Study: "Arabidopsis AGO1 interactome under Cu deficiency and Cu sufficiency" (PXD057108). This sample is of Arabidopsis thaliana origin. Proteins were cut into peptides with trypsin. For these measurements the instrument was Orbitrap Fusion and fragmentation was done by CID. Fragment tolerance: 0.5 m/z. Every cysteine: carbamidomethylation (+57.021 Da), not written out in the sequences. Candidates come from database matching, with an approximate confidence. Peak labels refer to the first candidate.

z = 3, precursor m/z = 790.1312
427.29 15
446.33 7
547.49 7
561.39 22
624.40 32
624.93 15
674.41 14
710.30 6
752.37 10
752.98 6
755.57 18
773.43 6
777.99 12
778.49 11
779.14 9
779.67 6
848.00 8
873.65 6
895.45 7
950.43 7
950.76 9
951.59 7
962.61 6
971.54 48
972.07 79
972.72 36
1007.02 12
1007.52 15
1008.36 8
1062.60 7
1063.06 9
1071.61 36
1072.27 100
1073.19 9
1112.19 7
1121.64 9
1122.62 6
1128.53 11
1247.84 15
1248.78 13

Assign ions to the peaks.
{"y4": 446.33, "y5": 561.39, "y6": 674.41, "y8": 950.76, "y11": 1247.84, "y11²⁺": 624.40, "y15²⁺": 873.65, "y17²⁺": 971.54, "y18²⁺": 1007.52, "y19²⁺": 1071.61, "y20²⁺": 1128.53, "b4": 427.29, "b7": 752.37, "b10": 1121.64, "b13²⁺": 710.30, "b15²⁺": 848.00, "b16-H2O²⁺": 895.45, "b10 M+1": 1122.62, "y11 M+1": 1248.78}

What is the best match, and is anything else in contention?
1. ILEAPVEQKLPSLYLLDSIVK (secure)

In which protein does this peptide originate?
Polyadenylation and cleavage factor homolog 4 (PCFS4, Q0WPF2), residues 109 to 129.

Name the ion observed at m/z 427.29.
The peak at m/z 427.29 belongs to b4, i.e. the first 4 residues (ILEA), charge 1+.

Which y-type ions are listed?
y4, y5, y6, y8, y11, y15, y17, y18, y19 and y20.